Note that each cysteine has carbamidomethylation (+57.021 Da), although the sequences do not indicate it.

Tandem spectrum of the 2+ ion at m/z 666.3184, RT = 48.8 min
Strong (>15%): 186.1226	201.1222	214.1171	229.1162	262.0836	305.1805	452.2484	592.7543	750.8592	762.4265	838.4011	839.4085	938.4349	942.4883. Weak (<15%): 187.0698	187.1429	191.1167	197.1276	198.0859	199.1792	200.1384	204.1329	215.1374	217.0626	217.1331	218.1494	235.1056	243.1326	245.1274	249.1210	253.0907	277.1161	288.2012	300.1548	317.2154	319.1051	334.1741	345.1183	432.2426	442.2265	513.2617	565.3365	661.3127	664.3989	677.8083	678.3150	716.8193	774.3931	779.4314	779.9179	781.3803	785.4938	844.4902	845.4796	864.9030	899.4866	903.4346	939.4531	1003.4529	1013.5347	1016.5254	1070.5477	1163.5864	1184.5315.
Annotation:
y2 +GK: 204.1329
y3 +T: 305.1805
y4 +F: 452.2484
y5 +L: 565.3365
y6 +V: 664.3989
y7 +D: 779.4314
y8 +Y: 942.4883
y9 +A: 1013.5347
y10 +G: 1070.5477
b2 +M(ox)N: 262.0836
b3 +G: 319.1051
y2-H2O: 186.1226
b2-CH4SO: 198.0859
Possible sequences:
1) M(ox)NGAYDVLFTGK | 99%
Molecular formula: C59H90N14O19S | Calculated mass: 1330.6227 Da | Intensity explained: 31% | Backbone bonds with an ion: 9 of 11 | Source protein: Glycine cleavage system P protein (GDCP, B7G5Z8) | Position in protein: 832-843 | Precursor neutral mass: 1330.622 Da | Order taken from the database: M1-N2, G11-K12

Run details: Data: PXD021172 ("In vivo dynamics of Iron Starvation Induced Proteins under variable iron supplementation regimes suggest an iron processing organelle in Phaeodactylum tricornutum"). The sample derives from Phaeodactylum tricornutum. The sample: material: cells. The protease used was trypsin. Measured on Q Exactive Plus.